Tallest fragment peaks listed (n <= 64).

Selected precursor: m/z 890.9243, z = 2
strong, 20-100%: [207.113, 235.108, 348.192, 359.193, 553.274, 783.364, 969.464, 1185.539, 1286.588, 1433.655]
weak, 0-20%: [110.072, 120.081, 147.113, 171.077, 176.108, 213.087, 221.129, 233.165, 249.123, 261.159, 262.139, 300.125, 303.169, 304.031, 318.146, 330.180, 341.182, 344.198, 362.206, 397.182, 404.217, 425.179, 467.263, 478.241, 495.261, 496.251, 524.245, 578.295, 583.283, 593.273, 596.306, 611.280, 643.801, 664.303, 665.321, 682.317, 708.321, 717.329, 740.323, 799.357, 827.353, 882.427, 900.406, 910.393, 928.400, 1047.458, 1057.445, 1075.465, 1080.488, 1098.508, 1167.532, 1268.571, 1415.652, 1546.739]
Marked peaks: 147.11 -> y1, 262.14 -> y2, 359.19 -> y3, 496.25 -> y4, 553.27 -> y5, 682.32 -> y6, 783.36 -> y7, 882.43 -> y8, 969.46 -> y9, 1098.51 -> y10, 1185.54 -> y11, 593.27 -> y11++, 1286.59 -> y12, 643.80 -> y12++, 1433.66 -> y13, 717.33 -> y13++, 1546.74 -> y14, 235.11 -> b2, 348.19 -> b3, 495.26 -> b4, 596.31 -> b5, 341.18 -> y3-H2O, 478.24 -> y4-H2O, 664.30 -> y6-H2O, 1080.49 -> y10-H2O, 1167.53 -> y11-H2O, 1268.57 -> y12-H2O, 1415.65 -> y13-H2O, 708.32 -> y13-H2O++, 330.18 -> b3-H2O, 578.30 -> b5-H2O, 207.11 -> a2, 467.26 -> a4, 213.09 -> int. PD, 221.13 -> int. FT-CO, 233.17 -> int. FL-CO, 249.12 -> int. FT, 261.16 -> int. FL, 344.20 -> int. LFT-H2O, 362.21 -> int. LFT, 425.18 -> int. TEGH, 110.07 -> H immonium, 120.08 -> F immonium
Peptide: SFLFTSESVTEGHPDK
Probability: 99%
Also possible: none
Modified residues: none
Formula: C79H117N19O28
Monoisotopic mass: 1779.8315 Da
Precursor error: +1.4 ppm
Share of listed intensity explained: 86%
Backbone bonds with an ion: 14 of 15
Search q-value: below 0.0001
Protein: S-adenosylmethionine synthase (metK, A0AAI8QG96)
Position in protein: 4-19
Protein's organism: Helicobacter cinaedi
Measured neutral mass: 1779.834 Da
Order not fixed by the main ion series: S1-F2

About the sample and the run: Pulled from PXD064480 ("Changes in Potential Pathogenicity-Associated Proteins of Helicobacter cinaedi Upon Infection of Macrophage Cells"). Material from Helicobacter cinaedi CCUG 18818 = ATCC BAA-847 was analysed. Experimental condition: strain: ATCC BAA-847. Digestion protease: trypsin. Measured on Q Exactive HF.